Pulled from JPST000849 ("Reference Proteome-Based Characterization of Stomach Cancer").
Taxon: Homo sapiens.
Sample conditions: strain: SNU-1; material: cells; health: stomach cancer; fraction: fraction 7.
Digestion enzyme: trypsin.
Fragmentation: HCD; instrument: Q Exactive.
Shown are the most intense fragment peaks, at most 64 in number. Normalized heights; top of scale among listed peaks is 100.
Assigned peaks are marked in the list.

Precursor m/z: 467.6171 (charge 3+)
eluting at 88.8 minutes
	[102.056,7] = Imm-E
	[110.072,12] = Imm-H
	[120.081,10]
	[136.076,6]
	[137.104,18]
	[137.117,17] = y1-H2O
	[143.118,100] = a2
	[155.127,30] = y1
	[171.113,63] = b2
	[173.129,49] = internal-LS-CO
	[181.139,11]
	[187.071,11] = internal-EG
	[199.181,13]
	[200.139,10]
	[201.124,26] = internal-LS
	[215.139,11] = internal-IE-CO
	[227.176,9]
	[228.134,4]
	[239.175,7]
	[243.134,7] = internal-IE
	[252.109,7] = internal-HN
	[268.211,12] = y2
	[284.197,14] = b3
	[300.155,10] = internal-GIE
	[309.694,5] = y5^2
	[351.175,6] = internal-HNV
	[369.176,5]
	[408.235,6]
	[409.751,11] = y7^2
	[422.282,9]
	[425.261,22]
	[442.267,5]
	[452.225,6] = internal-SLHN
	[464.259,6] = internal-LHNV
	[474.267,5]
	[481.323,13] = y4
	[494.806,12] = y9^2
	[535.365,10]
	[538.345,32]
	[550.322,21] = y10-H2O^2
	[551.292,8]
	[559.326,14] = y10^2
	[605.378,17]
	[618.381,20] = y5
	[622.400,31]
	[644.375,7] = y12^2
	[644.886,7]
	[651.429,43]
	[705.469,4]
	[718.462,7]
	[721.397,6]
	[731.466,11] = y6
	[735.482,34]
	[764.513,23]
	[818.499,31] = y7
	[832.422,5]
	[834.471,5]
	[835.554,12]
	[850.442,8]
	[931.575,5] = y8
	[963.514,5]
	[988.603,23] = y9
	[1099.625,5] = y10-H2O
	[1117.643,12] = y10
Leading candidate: LGIEGLSLHNVLK(+8) [0.99]
Formula: C57[13C]6H109N15[15N]2O18
Theoretical neutral mass: 1399.8278 Da
Intensity explained: 59%
Backbone bonds with an ion: 11 of 12
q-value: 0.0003
Source protein: UDP-glucose:glycoprotein glucosyltransferase 1 (UGGT1, Q9NYU2)
Location: 427-439
Neutral mass: 1399.829 Da